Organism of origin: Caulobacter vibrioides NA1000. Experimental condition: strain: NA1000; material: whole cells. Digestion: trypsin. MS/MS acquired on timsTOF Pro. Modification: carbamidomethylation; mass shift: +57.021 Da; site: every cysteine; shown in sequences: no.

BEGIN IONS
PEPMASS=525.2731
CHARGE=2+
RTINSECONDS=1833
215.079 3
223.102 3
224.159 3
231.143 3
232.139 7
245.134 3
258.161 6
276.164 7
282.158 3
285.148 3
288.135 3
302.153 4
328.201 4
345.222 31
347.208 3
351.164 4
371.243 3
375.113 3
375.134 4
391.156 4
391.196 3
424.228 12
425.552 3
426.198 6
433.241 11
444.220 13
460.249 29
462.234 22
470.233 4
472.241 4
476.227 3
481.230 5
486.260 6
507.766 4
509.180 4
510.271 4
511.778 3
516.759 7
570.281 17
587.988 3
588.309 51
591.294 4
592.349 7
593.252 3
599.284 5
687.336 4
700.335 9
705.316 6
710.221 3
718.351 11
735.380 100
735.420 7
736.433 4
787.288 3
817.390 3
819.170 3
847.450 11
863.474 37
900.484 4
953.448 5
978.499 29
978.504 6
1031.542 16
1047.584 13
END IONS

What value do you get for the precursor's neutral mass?
From (m/z − 1.00728) × 2 we get 1048.532 Da.

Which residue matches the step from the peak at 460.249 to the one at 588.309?
The gap is 128.060, which matches glutamine (Q), residue mass 128.059.

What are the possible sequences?
1) ADKFQDLGR | 99%

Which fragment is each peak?
232.139 -> y2+, 328.201 -> y3-NH3+, 345.222 -> y3+, 391.196 -> internal-DKF, 444.220 -> b4-H2O+, 460.249 -> y4+, 462.234 -> b4+, 516.759 -> precursor-NH3++, 588.309 -> y5+, 705.316 -> b6+, 718.351 -> y6-NH3+, 735.380 -> y6+, 863.474 -> y7+, 978.499 -> y8+

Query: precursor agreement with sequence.
With a calculated m/z of 525.2724, the error comes to +1.4 ppm.